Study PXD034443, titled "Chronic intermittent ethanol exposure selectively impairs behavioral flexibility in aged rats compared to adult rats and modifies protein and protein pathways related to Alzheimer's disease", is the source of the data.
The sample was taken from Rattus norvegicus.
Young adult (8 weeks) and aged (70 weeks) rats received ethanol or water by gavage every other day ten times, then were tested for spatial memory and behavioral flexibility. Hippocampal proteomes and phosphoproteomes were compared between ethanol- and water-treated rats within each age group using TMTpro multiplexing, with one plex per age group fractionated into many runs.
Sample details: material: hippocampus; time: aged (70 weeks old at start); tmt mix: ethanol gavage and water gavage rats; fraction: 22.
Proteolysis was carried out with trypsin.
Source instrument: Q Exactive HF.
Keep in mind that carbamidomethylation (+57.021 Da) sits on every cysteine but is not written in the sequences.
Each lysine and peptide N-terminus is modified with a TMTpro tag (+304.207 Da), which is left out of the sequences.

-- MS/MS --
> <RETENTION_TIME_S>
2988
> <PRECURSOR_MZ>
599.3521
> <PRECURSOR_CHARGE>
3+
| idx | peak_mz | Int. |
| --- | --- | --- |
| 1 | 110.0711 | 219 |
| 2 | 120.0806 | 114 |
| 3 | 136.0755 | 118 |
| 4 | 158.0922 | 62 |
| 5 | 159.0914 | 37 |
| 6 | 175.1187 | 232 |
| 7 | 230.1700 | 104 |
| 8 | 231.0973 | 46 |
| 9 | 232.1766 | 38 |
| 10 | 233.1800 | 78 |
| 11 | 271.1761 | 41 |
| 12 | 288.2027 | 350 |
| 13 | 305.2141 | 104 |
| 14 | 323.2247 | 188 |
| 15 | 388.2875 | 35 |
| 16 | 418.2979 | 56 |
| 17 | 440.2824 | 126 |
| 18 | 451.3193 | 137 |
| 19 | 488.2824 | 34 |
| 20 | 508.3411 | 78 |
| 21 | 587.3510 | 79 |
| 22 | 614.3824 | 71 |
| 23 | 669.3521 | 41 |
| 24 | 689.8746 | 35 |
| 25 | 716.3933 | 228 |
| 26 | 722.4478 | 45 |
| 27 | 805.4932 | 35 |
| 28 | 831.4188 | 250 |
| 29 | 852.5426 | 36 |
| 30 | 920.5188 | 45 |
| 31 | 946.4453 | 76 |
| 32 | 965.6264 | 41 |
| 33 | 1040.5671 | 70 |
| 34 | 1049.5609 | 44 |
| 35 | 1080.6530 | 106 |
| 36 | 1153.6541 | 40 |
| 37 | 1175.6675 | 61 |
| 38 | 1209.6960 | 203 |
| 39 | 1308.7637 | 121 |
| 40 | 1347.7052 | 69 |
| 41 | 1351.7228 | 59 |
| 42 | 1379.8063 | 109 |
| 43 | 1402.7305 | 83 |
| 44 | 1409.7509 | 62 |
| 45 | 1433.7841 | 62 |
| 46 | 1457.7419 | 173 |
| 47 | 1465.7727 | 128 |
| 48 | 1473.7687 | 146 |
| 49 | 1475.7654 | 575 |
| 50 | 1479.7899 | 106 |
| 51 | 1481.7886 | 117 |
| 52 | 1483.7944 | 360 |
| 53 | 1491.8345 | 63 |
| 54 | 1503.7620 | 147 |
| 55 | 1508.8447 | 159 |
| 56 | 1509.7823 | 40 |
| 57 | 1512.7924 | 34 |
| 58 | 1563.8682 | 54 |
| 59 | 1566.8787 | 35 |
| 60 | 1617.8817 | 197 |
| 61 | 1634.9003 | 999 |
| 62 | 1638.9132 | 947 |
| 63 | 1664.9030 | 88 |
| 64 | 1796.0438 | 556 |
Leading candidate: LKDDEVAQ[Deamidated]LR
Posterior probability: 99%
Runners-up: -
Modifications: deamidation on Q8 | Monoisotopic mass: 1795.0337 Da | Share of listed intensity explained: 31% | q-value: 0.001 | Species: Rattus norvegicus | Stretches of unproven order: none
Peaks accounted for: 158.0922 y1-NH3, 175.1187 y1, 271.1761 y2-NH3, 288.2027 y2, 305.2141 tag ion, 418.2979 b1, 488.2824 y4, 587.3510 y5, 689.8746 y9++, 716.3933 y6, 831.4188 y7, 946.4453 y8, 965.6264 b3, 1080.6530 b4, 1209.6960 b5, 1308.7637 b6, 1379.8063 b7, 1508.8447 b8, 1796.0438 prec